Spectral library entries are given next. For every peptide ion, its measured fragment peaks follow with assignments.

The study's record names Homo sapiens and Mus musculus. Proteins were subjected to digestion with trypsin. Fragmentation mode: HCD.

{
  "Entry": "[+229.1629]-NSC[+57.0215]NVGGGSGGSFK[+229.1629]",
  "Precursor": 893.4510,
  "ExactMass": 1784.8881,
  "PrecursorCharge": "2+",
  "mz": [134.3233,173.1486,175.1562,176.1587,177.3846,178.2920,186.1526,188.1592,203.4526,230.1441,230.1698,248.0689,271.0999,277.3166,316.2189,344.2137,351.2008,376.2761,403.2512,431.2461,433.3008,473.3304,523.3442,563.2820,591.2762,608.2979,610.3773,614.3201,660.2982,667.3976,677.3250,705.3196,724.4223,776.3961,804.3889,811.4538,829.4972,839.4505,861.4086,868.4695,871.9553,884.4420,884.9426,918.4405,925.4983,975.4543,982.5192,1034.4867,1039.4783,1062.4972,1081.5853,1119.5066,1176.5465,1195.6238,1263.5430,1355.6663,1382.6434,1428.6637,1442.6904,1556.7440,1611.7656,1612.7478,1627.7725,1628.7792],
  "intensity": [3,7,4,5,3,4,5,8,3,5,100,4,3,4,13,28,3,36,14,18,4,4,16,15,19,5,15,6,4,11,24,67,15,24,31,11,7,5,13,12,4,8,18,6,16,7,52,5,4,5,13,6,8,5,8,5,5,5,7,6,8,4,11,15],
  "ann": ["","","","","","","","","","","intact tag","internal-SC[+57.0215]","","","a1","b1","","y1","a2","b2","","","y2","a3","b3","","y3","","","y4","a4","b4","y5","a5","b5","y6","","","b6","y7","","prec-H2O 2+","prec-NH3 2+","b7","y8","b8","y9","","","","y10","b10","","y11","","y12","","","y13","","","","",""]
}
Est. probability: 0.99